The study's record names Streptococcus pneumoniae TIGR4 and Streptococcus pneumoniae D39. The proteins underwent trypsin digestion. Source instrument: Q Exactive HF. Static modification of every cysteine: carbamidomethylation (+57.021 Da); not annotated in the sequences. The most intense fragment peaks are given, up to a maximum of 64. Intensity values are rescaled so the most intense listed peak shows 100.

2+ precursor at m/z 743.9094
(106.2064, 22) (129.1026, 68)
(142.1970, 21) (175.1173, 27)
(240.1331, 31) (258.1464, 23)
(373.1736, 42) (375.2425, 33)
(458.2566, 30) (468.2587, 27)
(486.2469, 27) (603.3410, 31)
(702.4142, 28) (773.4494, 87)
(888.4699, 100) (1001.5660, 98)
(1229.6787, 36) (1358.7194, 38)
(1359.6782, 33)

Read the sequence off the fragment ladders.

The precursor at m/z 743.9094, charge 2+, has a neutral mass of 1485.804 Da.

Starting from water plus a proton (19.018), the y series reads from the C-terminus:
y1 175.1173: +156.0995 = R
y3 375.2425: +200.1252 = a gap consistent with L/I + S, or T + V
y5 603.3410: +228.0985 = a gap consistent with D + L/I, or E + V, or M + P, or N + N
y6 702.4142: +99.0732 = V
y7 773.4494: +71.0352 = A
y8 888.4699: +115.0205 = D
y9 1001.5660: +113.0961 = L/I
y11 1229.6787: +228.1127 = a gap consistent with D + L/I, or E + V, or M + P
y12 1358.7194: +129.0407 = E
What is left from the last y ion to MH+: 128.09 = K

Starting from a proton (1.007), the b series reads from the N-terminus:
b2 258.1464: +257.1391 = a gap consistent with E + K, or R + T
b3 373.1736: +115.0272 = D
b4 486.2469: +113.0733 = L/I

Combined: KEDLLDAV[228.0985 Da][200.1252 Da]R. These steps give only the mass of each gap. L is written for L/I.

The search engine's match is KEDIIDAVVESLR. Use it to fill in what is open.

228.0985 = VE (calculated 228.111)
200.1252 = SL (calculated 200.116)
Total: 1485.804 Da calculated, 1485.804 Da from the precursor.

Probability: 99%
Fragment annotation: {"175.1173": "y1", "240.1331": "b2-H2O", "258.1464": "b2", "373.1736": "b3", "375.2425": "y3", "486.2469": "b4", "603.3410": "y5", "702.4142": "y6", "773.4494": "y7", "888.4699": "y8", "1001.5660": "y9", "1229.6787": "y11", "1358.7194": "y12"}